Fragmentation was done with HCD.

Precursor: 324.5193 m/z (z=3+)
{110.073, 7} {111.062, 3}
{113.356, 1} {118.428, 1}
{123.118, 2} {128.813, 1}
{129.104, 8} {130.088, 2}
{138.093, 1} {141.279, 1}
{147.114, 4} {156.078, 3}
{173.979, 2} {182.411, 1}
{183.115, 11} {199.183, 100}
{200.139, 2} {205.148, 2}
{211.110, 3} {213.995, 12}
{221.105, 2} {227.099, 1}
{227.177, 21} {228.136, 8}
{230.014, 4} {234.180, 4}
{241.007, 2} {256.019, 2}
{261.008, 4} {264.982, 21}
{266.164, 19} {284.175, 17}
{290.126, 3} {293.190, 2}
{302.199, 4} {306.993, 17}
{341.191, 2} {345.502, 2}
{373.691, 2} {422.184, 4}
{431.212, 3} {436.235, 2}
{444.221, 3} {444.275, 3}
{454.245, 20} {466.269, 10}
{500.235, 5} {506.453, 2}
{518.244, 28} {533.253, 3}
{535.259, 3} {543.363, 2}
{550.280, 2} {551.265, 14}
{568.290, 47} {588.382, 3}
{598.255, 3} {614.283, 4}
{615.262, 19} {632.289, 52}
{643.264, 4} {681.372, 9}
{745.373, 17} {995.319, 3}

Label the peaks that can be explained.
m/z 110.073: imm H
m/z 129.104: y1-18
m/z 130.088: y1-17
m/z 147.114: y1
m/z 199.183: a2
m/z 227.177: b2
m/z 228.136: internal-LN
m/z 266.164: y2-18
m/z 284.175: y2
m/z 431.212: y3
m/z 454.245: y4-64
m/z 500.235: y4-18
m/z 518.244: y4
m/z 568.290: y5-64
m/z 614.283: y5-18
m/z 615.262: y5-17
m/z 632.289: y5
m/z 681.372: y6-64
m/z 745.373: y6

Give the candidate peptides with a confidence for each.
IILNSM[+15.9949]HK, 99%

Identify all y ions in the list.
y1, y2, y3, y4, y5 and y6.

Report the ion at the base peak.
m/z 199.183, ion a2, the first 2 residues (II), charge 1+, minus CO.

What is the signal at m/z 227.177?
m/z 227.177 is b2: the first 2 residues (II), charge 1+.

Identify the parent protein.
T-box transcription factor TBX20 (TBX20, Q9UMR3), residues 219 to 226; it is shared, with other genes numbering 2.